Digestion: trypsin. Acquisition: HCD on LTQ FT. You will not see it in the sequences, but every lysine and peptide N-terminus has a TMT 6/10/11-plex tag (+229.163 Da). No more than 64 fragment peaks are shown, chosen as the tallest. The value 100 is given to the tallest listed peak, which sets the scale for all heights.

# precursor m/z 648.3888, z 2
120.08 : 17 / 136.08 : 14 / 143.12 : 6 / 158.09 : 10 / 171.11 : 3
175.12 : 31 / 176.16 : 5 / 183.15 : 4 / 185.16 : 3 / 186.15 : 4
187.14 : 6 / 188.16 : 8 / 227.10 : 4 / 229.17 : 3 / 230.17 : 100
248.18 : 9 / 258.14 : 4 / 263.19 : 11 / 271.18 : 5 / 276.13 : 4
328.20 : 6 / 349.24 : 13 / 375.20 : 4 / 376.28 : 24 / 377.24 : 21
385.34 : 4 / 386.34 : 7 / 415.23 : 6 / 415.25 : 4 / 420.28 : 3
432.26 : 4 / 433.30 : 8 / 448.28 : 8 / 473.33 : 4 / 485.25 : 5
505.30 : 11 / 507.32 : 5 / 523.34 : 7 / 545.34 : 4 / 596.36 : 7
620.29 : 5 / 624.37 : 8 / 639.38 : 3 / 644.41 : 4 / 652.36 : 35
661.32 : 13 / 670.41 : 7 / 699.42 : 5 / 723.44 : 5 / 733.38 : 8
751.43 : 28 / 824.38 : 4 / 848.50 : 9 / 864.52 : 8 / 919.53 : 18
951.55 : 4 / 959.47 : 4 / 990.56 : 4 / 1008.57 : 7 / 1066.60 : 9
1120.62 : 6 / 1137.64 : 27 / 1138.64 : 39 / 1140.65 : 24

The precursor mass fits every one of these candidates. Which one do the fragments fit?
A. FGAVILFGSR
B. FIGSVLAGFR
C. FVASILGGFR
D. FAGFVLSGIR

Candidate D, FAGFVLSGIR. Count the b and y ions that match: 4 for A, 3 for B, 3 for C and 14 for D.

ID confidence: confident, 99%
Peak identities: cleaved tag 230.17, b4 652.36, y1 175.12, b5 751.43, b1 377.24, y9 919.53, immonium F 120.08, a1 349.24, b3 505.30, y1-17 158.09, y8 848.50, b2 448.28, a4 624.37, b6 864.52, b8 1008.57, y4-17 415.23, y3-17 328.20, a5 723.44, y2-17 271.18, b8-18 990.56, y6 644.41, y4 432.26, b7 951.55, internal AGF 276.13, internal AGFV 375.20, internal LSG 258.14, y5 545.34, a2 420.28, precursor-18^2 639.38